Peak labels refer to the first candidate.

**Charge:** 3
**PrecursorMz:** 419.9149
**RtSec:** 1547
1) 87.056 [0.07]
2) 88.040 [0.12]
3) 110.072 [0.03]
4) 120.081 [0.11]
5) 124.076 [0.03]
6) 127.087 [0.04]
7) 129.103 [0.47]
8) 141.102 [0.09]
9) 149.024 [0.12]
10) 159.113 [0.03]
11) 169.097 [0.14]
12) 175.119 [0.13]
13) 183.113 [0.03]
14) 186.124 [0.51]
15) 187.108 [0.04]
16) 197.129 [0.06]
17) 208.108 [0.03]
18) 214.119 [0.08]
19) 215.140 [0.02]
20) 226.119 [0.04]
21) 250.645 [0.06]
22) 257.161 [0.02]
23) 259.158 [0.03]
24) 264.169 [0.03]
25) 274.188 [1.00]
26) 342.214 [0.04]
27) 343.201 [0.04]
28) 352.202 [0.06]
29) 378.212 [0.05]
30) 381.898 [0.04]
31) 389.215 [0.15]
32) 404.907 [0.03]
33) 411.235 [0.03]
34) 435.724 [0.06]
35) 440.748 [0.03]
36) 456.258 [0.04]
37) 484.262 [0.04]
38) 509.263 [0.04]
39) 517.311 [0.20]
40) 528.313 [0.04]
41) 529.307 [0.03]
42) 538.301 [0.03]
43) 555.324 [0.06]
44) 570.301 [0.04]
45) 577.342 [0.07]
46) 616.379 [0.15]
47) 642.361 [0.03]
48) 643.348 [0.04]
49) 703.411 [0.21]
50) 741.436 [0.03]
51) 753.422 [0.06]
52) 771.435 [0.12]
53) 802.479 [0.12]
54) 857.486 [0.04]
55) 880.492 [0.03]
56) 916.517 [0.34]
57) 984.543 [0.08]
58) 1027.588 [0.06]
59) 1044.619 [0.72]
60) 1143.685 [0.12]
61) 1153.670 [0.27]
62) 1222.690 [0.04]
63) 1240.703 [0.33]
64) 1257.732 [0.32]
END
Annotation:
175.119,y1 +R
274.188,y2 +V
389.215,y3 +D
517.311,y4 +K
259.158,y4²⁺
616.379,y5 +V
703.411,y6 +S
802.479,y7 +V
916.517,y8 +N
1044.619,y9 +K
1143.685,y10 +V
381.898,y10³⁺
214.119,b2 +NV
342.214,b3 +K
456.258,b4 +N
555.324,b5 +V
642.361,b6 +S
984.543,b9 +VKD
257.161,y2-NH3
250.645,y4-NH3²⁺
343.201,y6-H2O²⁺
1027.588,y9-NH3
538.301,b5-NH3
484.262,b9-NH3²⁺
87.056,a1
186.124,a2
1257.732,prec
159.113,int. VS-CO
169.097,int. VS-H2O
187.108,int. VS
88.040,immonium D
Shortlist:
- NVKNVSVKDVR (99%)
Mods: none; Monoisotopic mass: 1256.7201 Da; Error: +2.2 ppm; Cleavages seen: 10 of 10; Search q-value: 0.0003; Source protein: Elongation factor 1-alpha 1 (EEF1A1, P68104); Residues: 311-321; Measured neutral mass: 1256.723 Da

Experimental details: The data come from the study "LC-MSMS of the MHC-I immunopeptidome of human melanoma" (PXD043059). The sample was taken from Homo sapiens. The sample: extract: MHC class I immunoprecipitated peptides. Data were acquired on peptides that had not been treated with a protease. The instrument used was orbitrap.